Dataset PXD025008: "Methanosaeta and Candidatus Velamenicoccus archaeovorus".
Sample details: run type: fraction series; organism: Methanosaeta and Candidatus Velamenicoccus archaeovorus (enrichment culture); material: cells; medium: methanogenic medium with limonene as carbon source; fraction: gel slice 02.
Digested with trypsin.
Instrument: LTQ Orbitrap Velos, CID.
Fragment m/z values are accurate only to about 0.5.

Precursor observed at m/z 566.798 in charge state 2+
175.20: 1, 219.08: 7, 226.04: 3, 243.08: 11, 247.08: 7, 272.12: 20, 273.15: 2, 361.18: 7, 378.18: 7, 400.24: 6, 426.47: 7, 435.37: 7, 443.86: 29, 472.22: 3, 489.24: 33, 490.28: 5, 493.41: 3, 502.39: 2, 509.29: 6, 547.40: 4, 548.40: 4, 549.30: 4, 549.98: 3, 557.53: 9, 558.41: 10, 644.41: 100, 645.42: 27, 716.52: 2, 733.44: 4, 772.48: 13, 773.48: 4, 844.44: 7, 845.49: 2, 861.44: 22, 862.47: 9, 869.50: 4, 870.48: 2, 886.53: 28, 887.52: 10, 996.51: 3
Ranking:
#1 FVNQPFQPR: confident, 99%
Explained intensity: 84%
Bond coverage: 8 of 8
Precursor neutral mass: 1131.581 Da
Stretches of unproven order: none
Explained peaks: y1 (175.20) | a2 (219.08) | b2 (247.08) | y2 (272.12) | b3 (361.18) | y3 (400.24) | y7²⁺ (443.86) | b4-NH3 (472.22) | b4 (489.24) | b4+i (490.28) | y8²⁺ (493.41) | y4 (547.40) | prec-H2O²⁺ (557.53) | y5 (644.41) | y5+i (645.42) | b6 (733.44) | y6 (772.48) | y6+i (773.48) | b7-NH3 (844.44) | b7-NH3+i (845.49) | b7 (861.44) | b7+i (862.47) | y7-NH3 (869.50) | y7-NH3+i (870.48) | y7 (886.53) | y7+i (887.52)